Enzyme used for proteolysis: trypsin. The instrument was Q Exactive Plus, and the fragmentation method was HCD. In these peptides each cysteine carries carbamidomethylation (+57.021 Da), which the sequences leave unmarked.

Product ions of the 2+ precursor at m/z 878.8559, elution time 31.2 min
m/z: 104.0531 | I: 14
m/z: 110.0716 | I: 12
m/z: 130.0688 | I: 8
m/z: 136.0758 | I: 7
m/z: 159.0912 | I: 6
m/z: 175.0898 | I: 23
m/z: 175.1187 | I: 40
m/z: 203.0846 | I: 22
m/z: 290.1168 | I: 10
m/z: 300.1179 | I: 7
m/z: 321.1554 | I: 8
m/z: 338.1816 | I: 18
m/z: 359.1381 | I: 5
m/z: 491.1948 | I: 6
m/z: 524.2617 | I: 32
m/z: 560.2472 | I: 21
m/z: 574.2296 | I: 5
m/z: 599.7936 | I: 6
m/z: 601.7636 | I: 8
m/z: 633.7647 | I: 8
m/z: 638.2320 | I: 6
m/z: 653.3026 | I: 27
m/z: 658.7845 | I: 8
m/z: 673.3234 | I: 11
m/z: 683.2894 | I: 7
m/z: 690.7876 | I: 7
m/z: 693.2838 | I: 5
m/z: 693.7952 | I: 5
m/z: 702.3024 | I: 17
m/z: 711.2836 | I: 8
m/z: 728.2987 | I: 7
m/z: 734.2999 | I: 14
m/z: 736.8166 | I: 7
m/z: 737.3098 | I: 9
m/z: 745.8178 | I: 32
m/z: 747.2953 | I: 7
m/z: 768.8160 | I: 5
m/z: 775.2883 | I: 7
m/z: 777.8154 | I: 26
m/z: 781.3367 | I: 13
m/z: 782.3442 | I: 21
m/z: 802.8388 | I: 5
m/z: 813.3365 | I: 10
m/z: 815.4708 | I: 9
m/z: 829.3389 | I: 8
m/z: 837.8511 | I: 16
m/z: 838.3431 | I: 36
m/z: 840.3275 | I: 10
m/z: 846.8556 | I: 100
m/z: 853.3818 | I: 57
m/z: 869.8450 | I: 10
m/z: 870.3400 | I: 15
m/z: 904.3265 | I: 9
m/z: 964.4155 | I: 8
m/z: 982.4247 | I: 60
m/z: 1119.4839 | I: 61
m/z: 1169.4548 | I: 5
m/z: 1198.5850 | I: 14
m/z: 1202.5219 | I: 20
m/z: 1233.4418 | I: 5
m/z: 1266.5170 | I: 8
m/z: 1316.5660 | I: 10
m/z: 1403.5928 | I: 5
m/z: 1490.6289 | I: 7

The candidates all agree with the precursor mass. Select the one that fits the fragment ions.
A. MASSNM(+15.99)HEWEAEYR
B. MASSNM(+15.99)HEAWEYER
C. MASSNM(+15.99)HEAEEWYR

Result: C, MASSNM(+15.99)HEAEEWYR.

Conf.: very high
Ion assignments: 175.12 is y1 +R | 338.18 is y2 +Y | 524.26 is y3 +W | 653.30 is y4 +E | 782.34 is y5 +E | 853.38 is y6 +A | 982.42 is y7 +E | 1119.48 is y8 +H | 560.25 is y8 2+ | 1266.52 is y9 +M(+15.99) | 633.76 is y9 2+ | 690.79 is y10 2+ +N | 734.30 is y11 2+ +S | 777.82 is y12 2+ +S | 813.34 is y13 2+ +A | 203.08 is b2 +MA | 290.12 is b3 +S | 491.19 is b5 +SN | 638.23 is b6 +M(+15.99) | 775.29 is b7 +H | 904.33 is b8 +E | 1233.44 is b11 +AEE | 321.16 is y2-NH3 | 964.42 is y7-H2O | 1202.52 is y9-CH4SO | 601.76 is y9-CH4SO 2+ | 1316.57 is y10-CH4SO | 658.78 is y10-CH4SO 2+ | 1403.59 is y11-CH4SO | 702.30 is y11-CH4SO 2+ | 1490.63 is y12-CH4SO | 745.82 is y12-CH4SO 2+ | 768.82 is y12-H2O 2+ | 781.34 is y13-CH4SO 2+ | 359.14 is b4-H2O | 574.23 is b6-CH4SO | 711.28 is b7-CH4SO | 840.33 is b8-CH4SO | 1169.45 is b11-CH4SO | 175.09 is a2 | 747.30 is a7 | 846.86 is prec-CH4SO 2+ | 869.85 is prec-H2O 2+ | 870.34 is prec-NH3 2+ | 104.05 is imm. M | 110.07 is imm. H | 136.08 is imm. Y | 159.09 is imm. W